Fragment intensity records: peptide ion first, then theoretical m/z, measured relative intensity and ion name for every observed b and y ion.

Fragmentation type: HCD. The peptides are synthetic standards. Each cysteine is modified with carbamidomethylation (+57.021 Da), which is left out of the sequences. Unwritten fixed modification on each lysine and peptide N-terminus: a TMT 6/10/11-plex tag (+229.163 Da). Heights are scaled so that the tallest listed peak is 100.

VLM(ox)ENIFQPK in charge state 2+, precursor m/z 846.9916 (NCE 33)
329.239:32 <b1>
376.276:7 <y1>
442.323:19 <b2>
473.328:100 <y2>
589.358:4 <b3>
601.387:10 <y3>
718.401:4 <b4>
748.456:15 <y4>
832.444:6 <b5>
861.540:4 <y5>
945.528:6 <b6>
975.582:5 <y6>
1092.596:5 <b7>
1104.625:3 <y7>
1220.655:8 <b8>
1251.661:1 <y8>
1364.745:2 <y9>

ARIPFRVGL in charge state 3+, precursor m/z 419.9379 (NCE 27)
132.102:21 <y1>
189.123:28 <y2>
229.158:100 <b2 2+>
285.700:20 <b3 2+>
301.207:6 <b1>
334.226:2 <b4 2+>
344.711:57 <y6 2+>
407.760:11 <b5 2+>
444.293:9 <y4>
457.308:4 <b2>
485.811:5 <b6 2+>
591.361:19 <y5>
688.414:67 <y6>
801.498:12 <y7>

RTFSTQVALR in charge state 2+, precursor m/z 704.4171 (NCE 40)
175.119:100 <y1>
288.203:5 <y2>
359.240:6 <y3>
386.271:18 <b1>
411.737:3 <b5 2+>
458.309:3 <y4>
475.766:40 <b6 2+>
525.301:18 <b7 2+>
560.819:18 <b8 2+>
586.367:3 <y5>
617.361:15 <b9 2+>
687.415:9 <y6>
774.447:10 <y7>
822.467:8 <b5>
921.515:11 <y8>
950.526:19 <b6>
1022.563:28 <y9>
1049.594:9 <b7>
1120.631:12 <b8>

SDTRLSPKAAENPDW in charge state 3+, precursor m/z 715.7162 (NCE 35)
205.097:10 <y1>
317.202:6 <b1>
320.124:13 <y2>
345.193:6 <b4 2+>
417.177:32 <y3>
432.229:100 <b2>
445.251:3 <b6 2+>
531.220:3 <y4>
672.343:6 <y10 2+>
707.925:3 <b9 2+>
743.443:6 <b10 2+>
807.964:16 <b11 2+>
857.460:42 <y13 2+>
864.986:19 <b12 2+>
971.026:6 <b14 2+>

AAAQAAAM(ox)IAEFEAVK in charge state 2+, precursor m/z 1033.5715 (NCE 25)
301.207:25 <b1>
372.244:27 <b2>
376.276:100 <y1>
443.282:31 <b3>
475.344:26 <y2>
546.381:43 <y3>
571.340:47 <b4>
642.377:50 <b5>
675.424:18 <y4>
713.414:47 <b6>
784.451:34 <b7>
822.492:24 <y5>
847.953:2 <y14 2+>
883.471:1 <y15 2+>
931.487:20 <b8>
951.535:16 <y6>
1022.572:33 <y7>
1044.571:25 <b9>
1115.608:10 <b10>
1135.656:12 <y8>
1244.651:8 <b11>
1282.691:7 <y9>
1353.729:9 <y10>
1391.719:3 <b12>
1424.766:8 <y11>
1495.803:6 <y12>
1520.762:3 <b13>
1591.799:3 <b14>
1623.861:3 <y13>
1690.867:3 <b15>

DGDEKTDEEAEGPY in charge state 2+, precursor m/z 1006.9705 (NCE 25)
279.134:15 <y2>
336.155:8 <y3>
345.197:22 <b1>
465.198:4 <y4>
517.246:27 <b3>
536.235:3 <y5>
610.314:30 <b7 2+>
646.288:4 <b4>
674.835:7 <b8 2+>
739.357:22 <b9 2+>
774.875:27 <b10 2+>
794.320:9 <y7>
839.396:100 <b11 2+>
867.907:52 <b12 2+>
916.434:11 <b13 2+>
1219.621:7 <b7>

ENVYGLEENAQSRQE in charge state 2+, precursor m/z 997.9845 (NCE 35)
276.119:11 <y2>
359.213:78 <b1>
432.220:9 <y3>
473.256:100 <b2>
519.252:15 <y4>
572.324:76 <b3>
647.311:7 <y5>
718.348:14 <y6>
735.387:41 <b4>
792.409:32 <b5>
832.391:24 <y7>
860.429:13 <b13 2+>
905.493:22 <b6>
924.458:5 <b14 2+>
961.433:19 <y8>
1034.536:19 <b7>
1090.476:11 <y9>
1163.578:11 <b8>
1203.560:4 <y10>
1260.582:20 <y11>
1277.621:5 <b9>
1348.658:4 <b10>
1423.645:11 <y12>
1476.717:1 <b11>
1522.713:2 <y13>
1636.756:2 <y14>

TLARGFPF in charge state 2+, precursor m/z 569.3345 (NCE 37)
263.139:100 <y2>
331.218:11 <b1>
336.224:22 <b4 2+>
364.734:13 <b5 2+>
410.207:3 <y3>
438.269:17 <b6 2+>
444.302:11 <b2>
486.795:15 <b7 2+>
515.339:13 <b3>
623.330:2 <y5>
671.440:2 <b4>
694.367:4 <y6>
728.462:1 <b5>
807.451:11 <y7>
875.530:4 <b6>

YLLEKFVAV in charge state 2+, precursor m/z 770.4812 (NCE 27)
393.234:10 <b1>
506.318:7 <b2>
553.355:10 <b5 2+>
619.402:6 <b3>
626.889:26 <b6 2+>
676.423:100 <b7 2+>
711.942:62 <b8 2+>
748.444:6 <b4>
792.518:6 <y5>
921.561:6 <y6>
1034.645:7 <y7>
1147.729:5 <y8>

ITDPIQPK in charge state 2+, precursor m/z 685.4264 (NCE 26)
343.254:17 <b1>
376.276:2 <y1>
444.302:6 <b2>
473.328:45 <y2>
559.329:100 <b3>
601.387:7 <y3>
656.382:2 <b4>
714.471:1 <y4>
769.466:9 <b5>
811.524:89 <y5>
897.524:26 <b6>
926.551:4 <y6>
1027.599:15 <y7>